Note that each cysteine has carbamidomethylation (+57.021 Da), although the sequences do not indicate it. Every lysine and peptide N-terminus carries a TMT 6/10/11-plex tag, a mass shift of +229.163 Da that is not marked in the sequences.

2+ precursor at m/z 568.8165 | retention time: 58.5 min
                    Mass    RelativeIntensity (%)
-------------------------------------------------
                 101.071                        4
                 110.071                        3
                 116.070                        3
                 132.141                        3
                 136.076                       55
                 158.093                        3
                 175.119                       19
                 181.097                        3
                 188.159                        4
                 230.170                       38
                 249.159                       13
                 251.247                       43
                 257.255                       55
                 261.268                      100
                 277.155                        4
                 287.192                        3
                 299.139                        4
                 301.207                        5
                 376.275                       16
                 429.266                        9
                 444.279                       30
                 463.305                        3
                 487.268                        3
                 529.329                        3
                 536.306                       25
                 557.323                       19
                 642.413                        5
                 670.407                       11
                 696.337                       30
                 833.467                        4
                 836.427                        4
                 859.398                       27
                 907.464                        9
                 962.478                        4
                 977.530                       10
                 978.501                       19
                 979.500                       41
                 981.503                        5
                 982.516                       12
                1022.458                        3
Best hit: AQQLYER (secure, 98%)
Chemical formula: C47[13C]4H82N13[15N]O15
Bonds covered: 6 of 6
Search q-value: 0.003
Protein match: SCP domain-containing protein (MGAL_10B089594, A0A8B6ETA0)
Protein positions: 317-323
Measured neutral mass: 1135.618 Da
Peak annotations: immonium Q 101.07; immonium Y 136.08; y1-NH3 158.09; y1 175.12; whole tag 230.17; b1 301.21; b2 429.27; a3 529.33; b3 557.32; a4 642.41; b4 670.41; b5 833.47; y6 836.43

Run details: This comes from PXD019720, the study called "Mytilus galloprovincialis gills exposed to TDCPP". The analysed material came from Mytilus galloprovincialis. Sample conditions: run type: fraction series; material: gills; mixed conditions: control, solvent control (acetone) and TDCPP 10 µg/L at 7 and 28 days; extract: high pH reversed-phase peptide fraction; fraction: fraction 3. Digestion enzyme: trypsin. Mass spectrometer used: LTQ Orbitrap Elite.